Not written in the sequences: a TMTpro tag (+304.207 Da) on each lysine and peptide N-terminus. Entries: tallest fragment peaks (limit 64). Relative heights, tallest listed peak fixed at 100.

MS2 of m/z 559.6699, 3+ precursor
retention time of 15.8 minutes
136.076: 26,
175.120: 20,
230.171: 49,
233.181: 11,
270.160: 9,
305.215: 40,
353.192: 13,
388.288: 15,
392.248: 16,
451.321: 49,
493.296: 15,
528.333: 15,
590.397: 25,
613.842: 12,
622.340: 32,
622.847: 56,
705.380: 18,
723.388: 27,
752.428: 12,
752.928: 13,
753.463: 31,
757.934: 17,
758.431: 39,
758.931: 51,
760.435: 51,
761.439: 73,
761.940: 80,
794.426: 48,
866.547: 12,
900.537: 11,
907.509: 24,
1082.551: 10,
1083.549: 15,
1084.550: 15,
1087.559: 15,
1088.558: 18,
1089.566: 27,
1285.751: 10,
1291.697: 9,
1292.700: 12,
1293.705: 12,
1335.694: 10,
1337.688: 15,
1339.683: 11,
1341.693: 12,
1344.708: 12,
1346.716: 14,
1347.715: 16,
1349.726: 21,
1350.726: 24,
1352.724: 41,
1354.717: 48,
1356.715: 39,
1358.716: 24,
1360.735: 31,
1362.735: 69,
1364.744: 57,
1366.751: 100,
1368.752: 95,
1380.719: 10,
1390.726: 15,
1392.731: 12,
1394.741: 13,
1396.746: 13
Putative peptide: STETALYRK (0.99)
Modifications: only the fixed ones
Monoisotopic mass: 1675.9754 Da
Precursor mass error: +7.4 ppm
Backbone bonds with an ion: 7 of 8
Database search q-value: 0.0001
Protein: Peptidyl-prolyl cis-trans isomerase FKBP8 (Fkbp8, O35465)
Taxon: Mus musculus
Residues whose order the peaks leave open: Y7-R8
Explained peaks:
451.321 y1 +K
528.333 y6++
1285.751 y8 +TE
392.248 b1 +S
493.296 b2 +T
622.340 b3 +E
723.388 b4 +T
794.426 b5 +A
907.509 b6 +L
613.842 b8++ +YR
590.397 y2-NH3
753.463 y3-NH3
866.547 y4-NH3
705.380 b4-H2O
136.076 imm. Y
305.215 tag ion

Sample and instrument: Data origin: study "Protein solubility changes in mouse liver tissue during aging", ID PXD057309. The specimen is from Mus musculus. Recorded for this sample: run type: fraction series; material: liver; fraction: 48. Peptides were generated by digestion with trypsin. Peptides were fragmented with HCD and the spectra were recorded on Orbitrap Exploris 480.